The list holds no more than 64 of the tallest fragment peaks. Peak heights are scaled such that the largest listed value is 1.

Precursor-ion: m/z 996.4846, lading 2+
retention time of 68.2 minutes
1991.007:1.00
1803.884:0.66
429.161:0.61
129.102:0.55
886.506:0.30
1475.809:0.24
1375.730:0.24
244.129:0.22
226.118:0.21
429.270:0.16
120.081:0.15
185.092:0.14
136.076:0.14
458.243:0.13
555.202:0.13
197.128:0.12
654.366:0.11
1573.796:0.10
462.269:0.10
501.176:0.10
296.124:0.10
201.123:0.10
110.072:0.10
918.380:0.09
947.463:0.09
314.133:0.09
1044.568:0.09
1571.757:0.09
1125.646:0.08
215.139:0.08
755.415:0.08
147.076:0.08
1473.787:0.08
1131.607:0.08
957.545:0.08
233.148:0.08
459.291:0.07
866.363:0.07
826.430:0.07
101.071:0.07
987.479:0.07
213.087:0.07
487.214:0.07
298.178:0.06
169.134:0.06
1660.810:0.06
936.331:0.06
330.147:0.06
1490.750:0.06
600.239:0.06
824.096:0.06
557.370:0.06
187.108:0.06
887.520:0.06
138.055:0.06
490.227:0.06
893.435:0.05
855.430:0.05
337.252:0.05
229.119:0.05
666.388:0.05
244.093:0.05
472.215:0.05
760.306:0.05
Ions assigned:
233.148 → y2
429.270 → y4
557.370 → y5
886.506 → y8
957.545 → y9
1044.568 → y10
1131.607 → y11
1375.730 → y13
1490.750 → y14
1803.884 → y17
215.139 → y2-H2O
893.435 → y17-H2O++
987.479 → precursor-H2O++
296.124 → int. PSE-H2O
298.178 → int. PVT
314.133 → int. PSE
330.147 → int. PMT
429.161 → int. PSED
458.243 → int. PMTK
490.227 → int. PFSSA
654.366 → int. PMTKPV
120.081 → immonium F
Candidates, best first: {"STPSEDPFSSAPMTKPVTL": "99%"}
PTMs: none
Error: -0.6 ppm
Source protein: Protein numb homolog (Numb, Q9QZS3)
Organism: Mus musculus
Stretches of unproven order: S1-T2, P3-E5, P7-F8, P12-T14, P16-V17, T18-L19

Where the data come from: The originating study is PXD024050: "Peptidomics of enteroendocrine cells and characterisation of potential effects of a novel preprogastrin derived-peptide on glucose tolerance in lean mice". Biological source: Mus musculus. No protease was used to prepare these peptides. The instrument used was Q Exactive.